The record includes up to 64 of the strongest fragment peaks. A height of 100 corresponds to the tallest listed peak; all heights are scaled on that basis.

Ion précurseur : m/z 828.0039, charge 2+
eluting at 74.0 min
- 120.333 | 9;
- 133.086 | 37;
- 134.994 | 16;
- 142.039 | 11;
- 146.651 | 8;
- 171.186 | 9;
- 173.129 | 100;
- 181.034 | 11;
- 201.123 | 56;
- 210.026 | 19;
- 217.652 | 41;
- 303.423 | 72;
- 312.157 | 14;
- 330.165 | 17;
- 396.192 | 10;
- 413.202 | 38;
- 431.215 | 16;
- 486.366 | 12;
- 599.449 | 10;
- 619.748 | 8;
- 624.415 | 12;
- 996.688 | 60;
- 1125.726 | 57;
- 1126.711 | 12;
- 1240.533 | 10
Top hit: TVETVEGGGLIILLLK
Assignment confidence: 0.90
Alternatives: -
Modifications: none; Chemical formula: C76H135N17O23; Calculated monoisotopic mass: 1653.9917 Da; Backbone bonds with an ion: 7 of 15; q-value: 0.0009; Source protein: RNA cytidine acetyltransferase (Dvir\GJ15181, B4MD85); Residues: 134-149; Protein's organism: Drosophila virilis; Measured neutral mass: 1653.993 Da; Order taken from the database: T1-V2, G7-I11, L13-K16
Identified fragments:
- 120.333 | 9 [?];
- 133.086 | 37 [?];
- 134.994 | 16 [?];
- 142.039 | 11 [?];
- 146.651 | 8 [?];
- 171.186 | 9 [?];
- 173.129 | 100 [a2+];
- 181.034 | 11 [?];
- 201.123 | 56 [b2+];
- 210.026 | 19 [?];
- 217.652 | 41 [?];
- 303.423 | 72 [?];
- 312.157 | 14 [b3-H2O+];
- 330.165 | 17 [b3+];
- 396.192 | 10 [?];
- 413.202 | 38 [b4-H2O+];
- 431.215 | 16 [b4+];
- 486.366 | 12 [y4+];
- 599.449 | 10 [y5+];
- 619.748 | 8 [?];
- 624.415 | 12 [?];
- 996.688 | 60 [y10+];
- 1125.726 | 57 [y11+];
- 1126.711 | 12 [?];
- 1240.533 | 10 [?]

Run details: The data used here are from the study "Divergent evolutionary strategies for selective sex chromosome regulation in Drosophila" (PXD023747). The sample was obtained from Drosophila virilis. Sample details: treatment: FLAG-only control pull-down; extract: anti-FLAG affinity purification, on-bead tryptic digest. The proteins had been digested by trypsin. Fragment spectra were generated by HCD and measured on Q Exactive HF.